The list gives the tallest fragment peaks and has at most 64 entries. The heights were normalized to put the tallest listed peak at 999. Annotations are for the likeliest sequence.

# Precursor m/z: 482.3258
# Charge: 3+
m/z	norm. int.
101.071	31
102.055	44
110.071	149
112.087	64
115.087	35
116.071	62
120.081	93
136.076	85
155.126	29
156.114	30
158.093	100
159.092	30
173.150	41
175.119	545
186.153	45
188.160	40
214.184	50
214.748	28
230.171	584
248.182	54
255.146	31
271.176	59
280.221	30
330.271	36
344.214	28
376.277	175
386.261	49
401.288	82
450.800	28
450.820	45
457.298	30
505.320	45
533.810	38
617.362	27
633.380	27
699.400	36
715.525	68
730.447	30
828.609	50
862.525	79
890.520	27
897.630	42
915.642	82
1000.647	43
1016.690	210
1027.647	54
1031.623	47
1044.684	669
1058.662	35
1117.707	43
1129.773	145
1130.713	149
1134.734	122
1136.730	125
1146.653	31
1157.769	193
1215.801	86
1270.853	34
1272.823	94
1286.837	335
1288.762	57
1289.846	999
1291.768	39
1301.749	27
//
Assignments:
y1 +R	175.119
y3 +LL	401.288
y5 +SE	617.362
y6 +L	730.447
b2 +K[TMT6plex]K[TMT6plex]	715.525
b3 +L	828.609
b4 +S	915.642
b5 +E	1044.684
b6 +L	1157.769
b7 +L	1270.853
y1-NH3	158.093
y2-NH3	271.176
b4-H2O	897.630
a1	330.271
a5	1016.690
a6	1129.773
imm(E)	102.055
imm(R-NH3)	112.087
whole tag	230.171
Top candidate: K[TMT6plex]K[TMT6plex]LSELLR [likely]
Measured neutral mass: 1443.956 Da

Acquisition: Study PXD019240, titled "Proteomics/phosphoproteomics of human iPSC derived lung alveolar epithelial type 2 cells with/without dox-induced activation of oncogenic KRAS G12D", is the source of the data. Biological source: Homo sapiens. The sample: strain: iPSC line with NKX2-1 GFP and SFTPC tdTomato reporters; material: iPSC-derived alveolar epithelial type 2 cells; genotype: doxycycline-inducible KRAS G12D in AAVS1; extract: whole proteome; tmt mix: doxycycline vs vehicle. The enzyme used for digestion was trypsin. Instrument of acquisition: Q Exactive HF-X. Peaks come from MaxQuant's processed lists, in which most multiply charged fragments are given as 1+.